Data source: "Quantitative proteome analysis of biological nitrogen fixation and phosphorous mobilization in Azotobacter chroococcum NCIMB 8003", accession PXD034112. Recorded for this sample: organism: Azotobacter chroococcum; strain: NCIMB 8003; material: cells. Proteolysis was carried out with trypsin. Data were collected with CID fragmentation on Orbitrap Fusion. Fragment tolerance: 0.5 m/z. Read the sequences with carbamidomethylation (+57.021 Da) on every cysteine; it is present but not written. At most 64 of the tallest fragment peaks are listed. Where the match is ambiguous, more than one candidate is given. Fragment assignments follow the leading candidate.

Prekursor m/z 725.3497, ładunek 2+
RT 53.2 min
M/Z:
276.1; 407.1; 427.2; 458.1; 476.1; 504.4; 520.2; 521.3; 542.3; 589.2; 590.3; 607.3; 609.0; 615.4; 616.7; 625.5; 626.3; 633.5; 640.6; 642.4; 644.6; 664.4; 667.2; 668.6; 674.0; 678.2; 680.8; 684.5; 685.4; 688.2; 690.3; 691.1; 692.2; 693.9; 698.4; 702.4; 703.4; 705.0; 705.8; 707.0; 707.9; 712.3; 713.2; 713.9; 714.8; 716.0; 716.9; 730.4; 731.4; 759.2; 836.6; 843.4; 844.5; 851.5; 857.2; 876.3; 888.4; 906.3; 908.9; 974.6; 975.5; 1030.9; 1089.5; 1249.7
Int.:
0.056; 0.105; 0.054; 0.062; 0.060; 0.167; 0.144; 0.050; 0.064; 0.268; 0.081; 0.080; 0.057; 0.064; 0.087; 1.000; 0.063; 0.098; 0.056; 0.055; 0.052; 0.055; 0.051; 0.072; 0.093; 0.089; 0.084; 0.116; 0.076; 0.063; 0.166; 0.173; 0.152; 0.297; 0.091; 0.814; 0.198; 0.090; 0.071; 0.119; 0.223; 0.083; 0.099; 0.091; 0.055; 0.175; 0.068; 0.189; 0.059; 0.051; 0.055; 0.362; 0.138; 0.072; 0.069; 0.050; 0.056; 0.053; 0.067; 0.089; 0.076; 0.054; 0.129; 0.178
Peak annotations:
  504.4 y_4
  633.5 y_5
  730.4 y_6
  843.4 y_7
  974.6 y_8
  1089.5 y_9
  1249.7 y_10
  625.5 y_10^2
  476.1 b_4
  607.3 b_5
  615.4 y_5-18
  712.3 y_6-18
  458.1 b_4-18
  589.2 b_5-18
  702.4 b_6-18
  590.3 b_5-18 iso1
  703.4 b_6-18 iso1
  731.4 y_6 iso1
  844.5 y_7 iso1
Peptide matches:
  TVCDMLPETVER (99%)
Modifications: only the fixed ones; Elemental formula: C59H100N16O22S2; Precursor error: +14.4 ppm; Share of listed intensity explained: 51%